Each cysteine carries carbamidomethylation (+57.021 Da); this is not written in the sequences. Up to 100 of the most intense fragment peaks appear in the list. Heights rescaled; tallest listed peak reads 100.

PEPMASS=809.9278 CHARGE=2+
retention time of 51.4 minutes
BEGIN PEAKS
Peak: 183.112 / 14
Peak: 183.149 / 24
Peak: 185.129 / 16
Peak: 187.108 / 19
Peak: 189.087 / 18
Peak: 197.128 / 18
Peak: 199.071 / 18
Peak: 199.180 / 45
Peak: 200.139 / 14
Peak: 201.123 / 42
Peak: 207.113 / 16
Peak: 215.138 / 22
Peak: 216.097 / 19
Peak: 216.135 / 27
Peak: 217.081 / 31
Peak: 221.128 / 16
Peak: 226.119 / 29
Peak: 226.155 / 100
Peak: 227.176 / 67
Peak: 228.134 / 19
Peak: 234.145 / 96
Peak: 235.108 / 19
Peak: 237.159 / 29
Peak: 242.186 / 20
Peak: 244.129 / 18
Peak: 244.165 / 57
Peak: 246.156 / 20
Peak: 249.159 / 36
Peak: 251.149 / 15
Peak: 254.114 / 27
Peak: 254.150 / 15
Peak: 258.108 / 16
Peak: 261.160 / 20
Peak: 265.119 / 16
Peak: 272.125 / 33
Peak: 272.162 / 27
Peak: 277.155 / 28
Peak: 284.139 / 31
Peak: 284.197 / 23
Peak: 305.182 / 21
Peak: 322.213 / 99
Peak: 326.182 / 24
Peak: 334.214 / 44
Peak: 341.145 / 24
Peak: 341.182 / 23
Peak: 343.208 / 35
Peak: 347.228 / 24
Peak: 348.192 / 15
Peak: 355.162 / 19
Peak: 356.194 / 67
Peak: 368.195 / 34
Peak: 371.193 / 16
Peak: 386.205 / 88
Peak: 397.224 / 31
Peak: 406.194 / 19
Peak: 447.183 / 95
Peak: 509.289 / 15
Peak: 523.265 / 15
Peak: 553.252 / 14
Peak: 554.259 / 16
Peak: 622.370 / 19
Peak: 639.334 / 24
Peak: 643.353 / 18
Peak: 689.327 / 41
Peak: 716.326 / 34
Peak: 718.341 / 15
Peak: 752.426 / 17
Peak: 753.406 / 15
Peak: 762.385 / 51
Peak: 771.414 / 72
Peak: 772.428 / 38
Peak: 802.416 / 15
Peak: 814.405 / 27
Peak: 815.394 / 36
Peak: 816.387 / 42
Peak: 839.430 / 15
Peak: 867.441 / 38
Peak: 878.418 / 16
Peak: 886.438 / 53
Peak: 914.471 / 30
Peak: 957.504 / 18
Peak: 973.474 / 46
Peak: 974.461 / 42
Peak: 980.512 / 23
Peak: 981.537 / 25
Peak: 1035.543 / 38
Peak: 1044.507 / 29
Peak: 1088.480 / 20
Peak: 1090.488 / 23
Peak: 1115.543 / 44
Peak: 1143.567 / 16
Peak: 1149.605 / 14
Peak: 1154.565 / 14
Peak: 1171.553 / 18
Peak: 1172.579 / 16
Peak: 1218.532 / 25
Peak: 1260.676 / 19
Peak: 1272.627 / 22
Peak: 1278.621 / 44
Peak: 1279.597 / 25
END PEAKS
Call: (+26.02)-SGTSPKPWIYEISK (medium)
Precursor neutral mass: 1617.841 Da
Fragment annotation: 234.145: y2, 1035.543: y8, 867.441: b8, 272.125: b3, 216.135: y2-H2O, 254.114: b3-H2O, 347.228: y3, 639.334: y5, 341.145: b4-H2O, 980.512: b9, 341.182: b7^2+, 1272.627: b11, 1260.676: y10, 244.129: a3, 752.426: y6, 1143.567: b10, 753.406: y13^2+

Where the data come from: Peptides were produced with trypsin as the protease. Mass spectrometer Q Exactive, fragmentation HCD.